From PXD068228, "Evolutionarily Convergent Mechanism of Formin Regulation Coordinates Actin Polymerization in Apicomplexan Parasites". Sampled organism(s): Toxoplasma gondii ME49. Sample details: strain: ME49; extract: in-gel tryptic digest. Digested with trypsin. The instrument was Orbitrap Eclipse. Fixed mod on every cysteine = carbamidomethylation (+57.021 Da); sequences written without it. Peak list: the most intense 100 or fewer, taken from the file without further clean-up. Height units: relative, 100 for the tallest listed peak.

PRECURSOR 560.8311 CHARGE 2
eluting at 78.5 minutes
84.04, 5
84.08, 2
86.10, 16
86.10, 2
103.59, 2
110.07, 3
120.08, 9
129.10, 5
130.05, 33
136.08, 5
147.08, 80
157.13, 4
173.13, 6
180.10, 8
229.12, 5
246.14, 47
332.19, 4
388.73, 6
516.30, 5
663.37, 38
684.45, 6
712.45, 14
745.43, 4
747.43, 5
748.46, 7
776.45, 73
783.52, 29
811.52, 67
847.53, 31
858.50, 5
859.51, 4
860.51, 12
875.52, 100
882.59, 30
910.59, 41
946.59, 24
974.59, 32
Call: RM[Oxidation]IVFLVVQ
Est. probability: 99%
PTMs: oxidation on M2
Calculated mass: 1119.6474 Da
Precursor mass error: +0.2 ppm
Share of listed intensity explained: 83%
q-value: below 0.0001
Source protein: Transmembrane protein (TGME49_258870, S8F787)
Protein positions: 908-916
Precursor neutral mass: 1119.648 Da
Residues whose order the peaks leave open: R1-V4
Annotation: immonium Q-NH3 (84.04), immonium L/I (86.10), immonium F (120.08), y1-NH3+ (130.05), y1+ (147.08), y2-NH3+ (229.12), y2+ (246.14), b5++ (332.19), b6++ (388.73), b4+ (516.30), b5+ (663.37), b6-CH4SO+ (712.45), a6+ (748.46), b6+ (776.45), b7-CH4SO+ (811.52), a7+ (847.53), b7+ (875.52), b8-CH4SO+ (910.59), a8+ (946.59), b8+ (974.59)